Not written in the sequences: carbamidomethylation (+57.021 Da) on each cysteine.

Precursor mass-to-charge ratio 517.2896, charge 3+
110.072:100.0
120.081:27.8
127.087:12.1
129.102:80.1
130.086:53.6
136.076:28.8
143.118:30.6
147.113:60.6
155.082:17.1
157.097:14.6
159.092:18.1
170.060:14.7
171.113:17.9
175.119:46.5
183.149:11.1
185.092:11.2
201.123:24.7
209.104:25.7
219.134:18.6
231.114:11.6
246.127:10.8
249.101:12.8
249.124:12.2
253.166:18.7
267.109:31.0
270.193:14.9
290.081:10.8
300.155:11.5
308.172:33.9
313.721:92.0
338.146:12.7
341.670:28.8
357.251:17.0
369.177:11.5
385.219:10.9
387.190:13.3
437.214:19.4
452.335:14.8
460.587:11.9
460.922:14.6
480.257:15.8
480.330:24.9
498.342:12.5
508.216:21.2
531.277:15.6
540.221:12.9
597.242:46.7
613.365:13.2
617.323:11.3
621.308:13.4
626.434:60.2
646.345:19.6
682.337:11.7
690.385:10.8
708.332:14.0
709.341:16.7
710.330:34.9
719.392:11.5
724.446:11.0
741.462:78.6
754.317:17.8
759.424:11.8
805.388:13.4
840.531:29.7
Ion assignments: 147.113 [y1 +K], 357.251 [y3 +PL], 626.434 [y5 +LR], 313.721 [y5++], 741.462 [y6 +D], 840.531 [y7 +V], 460.587 [y11+++], 171.113 [b2 +VA], 308.172 [b3 +H], 437.214 [b4 +E], 597.242 [b5 +C], 710.330 [b6 +I], 129.102 [y1-H2O], 130.086 [y1-NH3], 143.118 [a2], 682.337 [a6], 209.104 [int. AH], 267.109 [int. HE], 270.193 [int. LR], 290.081 [int. EC], 338.146 [int. AHE], 385.219 [int. DLR], 480.330 [int. LRPL], 540.221 [int. HECI], 110.072 [imm(H)], 460.922 [y11+++ M+1]
Potential peptides:
  VAHECIVDLRPLK: very strong, 99%
Modified residues: only the fixed ones; Elemental formula: C68H116N20O19S; Precursor error: +1.5 ppm; Explained intensity: 60%; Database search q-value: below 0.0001

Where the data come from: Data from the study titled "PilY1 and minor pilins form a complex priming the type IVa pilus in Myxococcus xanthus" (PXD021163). Species: Myxococcus xanthus DK 1622. Sample details: strain: DK1622 derivative. The peptides come from proteins digested with trypsin. MS instrument: Q Exactive.